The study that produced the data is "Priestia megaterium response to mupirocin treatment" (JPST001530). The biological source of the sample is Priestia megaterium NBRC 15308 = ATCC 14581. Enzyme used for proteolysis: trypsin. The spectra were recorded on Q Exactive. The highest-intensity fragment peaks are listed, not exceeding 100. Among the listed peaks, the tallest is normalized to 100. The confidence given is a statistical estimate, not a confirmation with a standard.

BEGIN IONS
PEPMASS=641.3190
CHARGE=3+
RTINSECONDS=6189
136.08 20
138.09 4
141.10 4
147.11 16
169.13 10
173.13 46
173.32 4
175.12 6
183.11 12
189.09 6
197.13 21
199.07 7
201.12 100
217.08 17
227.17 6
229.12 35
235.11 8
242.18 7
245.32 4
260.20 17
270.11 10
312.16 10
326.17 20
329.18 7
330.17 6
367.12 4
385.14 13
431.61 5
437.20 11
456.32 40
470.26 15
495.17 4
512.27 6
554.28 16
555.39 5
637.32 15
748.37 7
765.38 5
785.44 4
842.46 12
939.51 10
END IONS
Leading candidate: DLLSEYDFPGDDVPVIK
Reliability: 0.99
Mods: none | Molecular formula: C88H132N18O30 | Theoretical neutral mass: 1920.9357 Da | Matched intensity: 67% | Cleavages seen: 8 of 16 | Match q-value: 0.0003 | Precursor neutral mass: 1920.935 Da | Residues whose order the peaks leave open: D1-L2, L3-F8, P14-V15
Fragment matches:
y1 +K: 147.11
y2 +I: 260.20
y4 +PV: 456.32
y5 +V: 555.39
y7 +DD: 785.44
y8 +G: 842.46
y9 +P: 939.51
y9++: 470.26
b2 +DL: 229.12
y2-H2O: 242.18
a2: 201.12
internal VP-CO: 169.13
internal SE-CO: 189.09
internal VP: 197.13
internal SE-H2O: 199.07
internal SE: 217.08
internal LL: 227.17
internal PGD: 270.11
internal DVP: 312.16
internal LSE: 330.17
internal PGDD: 385.14
immonium Y: 136.08